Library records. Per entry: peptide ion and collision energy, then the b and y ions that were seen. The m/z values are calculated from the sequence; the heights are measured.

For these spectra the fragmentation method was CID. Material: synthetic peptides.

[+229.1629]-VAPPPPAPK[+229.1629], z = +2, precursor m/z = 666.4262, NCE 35
321.213 20 y4 2+
329.239 380 b1
369.739 330 y5 2+
376.276 80 y1
400.276 739 b2
418.266 190 y6 2+
466.792 629 y7 2+
473.328 460 y2
497.328 100 b3
502.311 40 y8 2+
544.366 60 y3
594.381 30 b4
641.418 140 y4
738.471 350 y5
835.524 370 y6
859.524 190 b7
932.577 999 y7
956.577 20 b8
1003.614 200 y8

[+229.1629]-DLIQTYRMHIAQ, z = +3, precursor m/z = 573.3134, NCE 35
218.114 107 y2
331.198 24 y3
345.197 36 b1
458.281 83 b2
459.734 24 y7 2+
468.257 24 y4
510.258 12 y8 2+
560.322 48 b7 2+
599.297 12 y5
625.842 83 b8 2+
687.372 24 y11 2+
694.371 999 b9 2+
699.424 24 b4
750.913 606 b10 2+
755.398 12 y6
786.432 725 b11 2+
800.472 12 b5
918.461 12 y7
1019.509 24 y8

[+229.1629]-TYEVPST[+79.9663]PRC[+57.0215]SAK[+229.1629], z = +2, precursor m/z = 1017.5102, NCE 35
331.218 20 b1
376.276 20 y1
447.313 10 y2
474.268 20 y6 2+
494.281 30 b2
608.291 10 y8 2+
623.324 240 b3
694.376 60 y4
706.352 10 y10 2+
722.392 360 b4
770.873 20 y11 2+
819.445 10 b5
829.876 40 b12 2+
852.405 10 y12 2+
906.477 20 b6
947.529 999 y6
1184.544 10 b8
1215.575 60 y8
1312.628 210 y9
1340.645 20 b9
1411.697 40 y10
1658.745 10 b12

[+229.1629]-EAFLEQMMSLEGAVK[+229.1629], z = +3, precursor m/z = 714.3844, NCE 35
359.213 24 b1
376.276 999 y1
423.268 24 y6 2+
466.784 24 y7 2+
475.344 719 y2
546.381 231 y3
577.318 37 b3
597.825 24 y9 2+
603.403 804 y4
661.854 195 y10 2+
690.402 85 b4
732.445 268 y5
782.917 24 y12 2+
819.445 85 b5
845.529 24 y6
856.452 37 y13 2+
932.561 24 y7
947.504 134 b6
1078.544 61 b7
1209.584 73 b8
1296.617 24 b9

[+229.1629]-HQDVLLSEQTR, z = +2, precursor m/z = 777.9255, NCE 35
276.167 10 y2
367.229 160 b1
404.225 120 y3
411.737 40 b5 2+
468.279 10 b6 2+
495.288 120 b2
533.268 40 y4
576.317 20 b8 2+
610.315 999 b3
620.300 140 y5
640.346 20 b9 2+
690.870 30 b10 2+
709.383 180 b4
733.384 170 y6
822.467 210 b5
846.468 160 y7
935.551 230 b6
945.536 939 y8
1022.583 40 b7
1060.563 220 y9
1151.626 120 b8
1188.622 330 y10
1279.684 40 b9
1380.732 50 b10

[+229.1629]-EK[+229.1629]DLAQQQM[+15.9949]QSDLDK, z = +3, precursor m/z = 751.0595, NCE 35
375.224 200 y3
416.252 999 b3 2+
472.794 200 b4 2+
508.313 300 b5 2+
572.342 500 b6 2+
577.283 100 y5
636.372 500 b7 2+
700.401 699 b8 2+
773.919 200 b9 2+
831.498 100 b3
837.948 200 b10 2+
881.464 100 b11 2+
938.977 799 b12 2+
995.519 200 b13 2+
1015.619 200 b5
1053.033 599 b14 2+

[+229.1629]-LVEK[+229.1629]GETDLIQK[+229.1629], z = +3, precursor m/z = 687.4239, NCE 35
343.254 80 b1
365.755 30 y4 2+
376.276 430 y1
423.268 30 y5 2+
442.323 40 b2
464.815 60 b4 2+
473.792 90 y6 2+
493.326 30 b5 2+
504.334 150 y2
538.313 80 y7 2+
557.847 140 b6 2+
566.824 40 y8 2+
571.365 90 b3
608.371 90 b7 2+
617.418 170 y3
665.885 999 b8 2+
722.427 220 b9 2+
730.502 240 y4
745.453 110 y9 2+
778.969 150 b10 2+
809.974 70 y10 2+
842.998 150 b11 2+
845.529 90 y5
859.509 100 y11 2+
928.623 20 b4
946.577 50 y6
985.645 110 b5
1075.620 20 y7
1114.687 20 b6
1132.641 30 y8
1215.735 80 b7
1330.762 10 b8

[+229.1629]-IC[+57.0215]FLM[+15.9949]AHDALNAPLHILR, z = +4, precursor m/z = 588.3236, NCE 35
175.119 48 y1
269.677 190 y4 2+
288.203 71 y2
326.219 24 y5 2+
343.254 48 b1
374.745 309 y6 2+
401.287 262 y3
410.264 95 y7 2+
457.261 190 y12 3+
467.285 95 y8 2+
480.941 95 y13 3+
503.285 95 b2
523.827 143 y9 2+
529.952 95 y14 3+
538.346 571 y4
559.346 190 y10 2+
567.647 143 y15 3+
616.859 119 y11 2+
617.302 262 b8 2+
650.353 333 b3
651.430 285 y5
652.820 309 b9 2+
670.013 95 y17 3+
685.389 214 y12 2+
688.364 190 b16 3+
709.362 309 b10 2+
720.907 71 y13 2+
726.058 95 b17 3+
748.483 452 y6
763.437 166 b4
766.384 833 b11 2+
794.425 262 y14 2+
801.902 999 b12 2+
819.520 95 y7
850.429 24 b13 2+
906.971 95 b14 2+
910.473 48 b5
933.563 71 y8
981.510 71 b6
1004.516 24 y17 2+

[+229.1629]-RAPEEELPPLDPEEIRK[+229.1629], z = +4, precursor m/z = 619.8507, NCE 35
323.234 60 y3 2+
376.276 20 y1
387.755 40 y4 2+
406.727 20 b5 2+
457.308 10 b2
471.248 50 b6 2+
474.943 80 y10 3+
500.803 909 y6 2+
527.790 80 b7 2+
576.317 40 b8 2+
598.666 10 y13 3+
663.385 50 y9 2+
681.385 10 b10 2+
711.911 140 y10 2+
738.898 999 b11 2+
768.453 30 y11 2+
851.946 20 b13 2+
897.496 10 y13 2+
916.467 40 b14 2+
941.489 10 b6
1054.573 60 b7

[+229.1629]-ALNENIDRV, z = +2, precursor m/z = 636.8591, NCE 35
274.187 307 y2
301.207 77 b1
414.291 77 b2
528.334 115 b3
578.320 999 b8 2+
616.341 269 y5
657.377 269 b4
771.420 192 b5
859.427 115 y7
884.504 154 b6
972.511 115 y8
999.531 768 b7

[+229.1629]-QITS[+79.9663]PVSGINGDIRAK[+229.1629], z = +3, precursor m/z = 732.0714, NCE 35
302.211 20 y3 2+
358.229 110 b1
358.753 999 y4 2+
376.276 280 y1
416.266 20 y5 2+
444.777 60 y6 2+
447.313 130 y2
471.313 120 b2
501.798 80 y7 2+
558.340 70 y8 2+
572.361 70 b3
586.851 210 y9 2+
603.414 50 y3
630.367 430 y10 2+
679.901 200 y11 2+
716.498 390 y4
739.359 30 b4
811.927 50 y13 2+
831.525 30 y5
836.412 30 b5
862.451 50 y14 2+
874.451 40 b14 2+
888.546 60 y6
909.969 90 b15 2+
918.993 80 y15 2+
935.480 70 b6
1002.589 80 y7
1022.512 40 b7
1172.695 30 y9
1192.618 20 b9
1259.727 40 y10
1306.661 80 b10
1363.682 30 b11
1455.848 10 y12
1478.709 110 b12

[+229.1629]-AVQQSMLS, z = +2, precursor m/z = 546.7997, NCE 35
219.134 190 y2
400.276 95 b2
437.206 48 y4
528.334 190 b3
656.393 95 b4
743.425 143 b5
874.465 999 b6

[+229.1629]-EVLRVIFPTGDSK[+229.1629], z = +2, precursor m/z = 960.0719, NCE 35
359.213 50 b1
376.276 70 y1
458.281 60 b2
463.308 949 y2
490.766 20 y7 2+
543.847 20 b7 2+
571.365 40 b3
578.335 20 y3
635.356 50 y4
642.898 10 b9 2+
674.893 30 y10 2+
727.466 80 b4
728.922 250 b11 2+
731.435 30 y11 2+
736.404 30 y5
772.438 40 b12 2+
780.969 460 y12 2+
826.535 50 b5
833.457 390 y6
939.619 240 b6
980.525 200 y7
1086.687 250 b7
1093.609 80 y8
1183.740 20 b8
1192.677 100 y9
1284.788 30 b9
1341.809 30 b10
1348.779 20 y10
1456.836 999 b11
1461.863 20 y11
1543.868 40 b12
1560.931 40 y12

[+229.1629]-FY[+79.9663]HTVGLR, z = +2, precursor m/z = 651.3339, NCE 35
273.174 200 y5 2+
288.203 80 y2
345.224 549 y3
377.239 240 b1
429.691 80 b4 2+
444.293 360 y4
463.218 100 y7 2+
479.225 30 b5 2+
507.736 480 b6 2+
545.341 180 y5
564.278 240 b7 2+
620.268 999 b2
682.399 140 y6
757.327 170 b3
858.375 100 b4
925.429 280 y7
957.443 250 b5
1014.465 220 b6
1127.549 569 b7